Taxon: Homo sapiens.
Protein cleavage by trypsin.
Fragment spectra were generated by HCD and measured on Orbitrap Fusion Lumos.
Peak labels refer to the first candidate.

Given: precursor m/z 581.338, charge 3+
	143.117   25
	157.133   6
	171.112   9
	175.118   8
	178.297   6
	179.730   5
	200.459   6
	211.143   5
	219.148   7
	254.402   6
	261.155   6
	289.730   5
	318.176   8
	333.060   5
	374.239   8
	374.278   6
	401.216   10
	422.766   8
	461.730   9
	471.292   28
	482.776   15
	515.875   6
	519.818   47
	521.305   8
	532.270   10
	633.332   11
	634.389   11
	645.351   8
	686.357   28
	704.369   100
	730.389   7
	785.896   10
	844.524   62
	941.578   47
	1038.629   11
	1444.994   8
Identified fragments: 143.117 is LG-CO internal | 171.112 is LG internal | 211.143 is PL internal | 261.155 is y_2 | 374.239 is y_3 | 422.766 is y_7^2 | 471.292 is y_8^2 | 519.818 is y_9^2 | 521.305 is y_4 | 633.332 is b_8 | 634.389 is y_5 | 686.357 is b_9-H2O | 704.369 is b_9 | 844.524 is y_7 | 941.578 is y_8 | 1038.629 is y_9
Putative peptide: GPGPLGPGAPPPLLFLNK (prob. 0.90)
Elemental formula: C84H132N20O20 | Calculated mass: 1740.9927 Da | Share of listed intensity explained: 73% | Cleavages seen: 8 of 17 | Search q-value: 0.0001 | Organism: Homo sapiens | Order not shown by the fragments: G1-G8, P12-L13, N17-K18